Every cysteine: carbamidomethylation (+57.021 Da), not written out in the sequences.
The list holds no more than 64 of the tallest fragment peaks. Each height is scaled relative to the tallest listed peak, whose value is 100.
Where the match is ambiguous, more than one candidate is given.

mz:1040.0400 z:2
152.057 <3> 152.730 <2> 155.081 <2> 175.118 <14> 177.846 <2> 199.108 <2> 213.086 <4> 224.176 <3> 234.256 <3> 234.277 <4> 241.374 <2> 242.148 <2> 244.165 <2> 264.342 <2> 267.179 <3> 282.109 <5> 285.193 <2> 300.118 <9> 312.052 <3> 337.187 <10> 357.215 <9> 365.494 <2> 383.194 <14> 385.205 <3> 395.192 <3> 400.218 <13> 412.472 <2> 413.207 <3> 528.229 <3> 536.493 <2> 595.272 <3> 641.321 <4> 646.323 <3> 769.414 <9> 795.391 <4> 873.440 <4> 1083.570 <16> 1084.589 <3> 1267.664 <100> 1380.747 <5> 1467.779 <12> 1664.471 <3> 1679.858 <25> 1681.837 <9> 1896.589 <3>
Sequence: [Carbamyl]-KLDPDSIPSPIQVIENDR (99%)
Mods: carbamylation on the N-terminus
Mass error: +0.5 ppm
Matched intensity: 71%
Cleavages seen: 9 of 17
Source protein: Protein transport protein Sec24D (SEC24D, O94855)
Location: 258-275
Measured neutral mass: 2078.065 Da
Matched peaks:
152.057 <3>[unassigned] 152.730 <2>[unassigned] 155.081 <2>[unassigned] 175.118 <14>[y1] 177.846 <2>[unassigned] 199.108 <2>[unassigned] 213.086 <4>[internal DP] 224.176 <3>[unassigned] 234.256 <3>[unassigned] 234.277 <4>[unassigned] 241.374 <2>[unassigned] 242.148 <2>[internal IQ] 244.165 <2>[unassigned] 264.342 <2>[unassigned] 267.179 <3>[b2-H2O] 282.109 <5>[internal PDS-H2O] 285.193 <2>[b2] 300.118 <9>[internal PDS] 312.052 <3>[unassigned] 337.187 <10>[unassigned] 357.215 <9>[unassigned] 365.494 <2>[unassigned] 383.194 <14>[b3-NH3] 385.205 <3>[internal SIPS] 395.192 <3>[unassigned] 400.218 <13>[b3] 412.472 <2>[unassigned] 413.207 <3>[unassigned] 528.229 <3>[unassigned] 536.493 <2>[unassigned] 595.272 <3>[b5-NH3] 641.321 <4>[unassigned] 646.323 <3>[y5] 769.414 <9>[unassigned] 795.391 <4>[b7-NH3] 873.440 <4>[y7] 1083.570 <16>[y9] 1084.589 <3>[unassigned] 1267.664 <100>[y11] 1380.747 <5>[y12] 1467.779 <12>[y13] 1664.471 <3>[unassigned] 1679.858 <25>[y15] 1681.837 <9>[unassigned] 1896.589 <3>[unassigned]

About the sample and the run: In terms of species, the sample is from Homo sapiens. Conditions of this sample: material: lung tissue; clinical group: lung squamous cell carcinoma tumor; method: label-free LC-MS/MS, Q Exactive, basic reversed-phase fractionation; fraction: bRPLC fraction 05. Protease used: trypsin. Note that fragmentation was by HCD.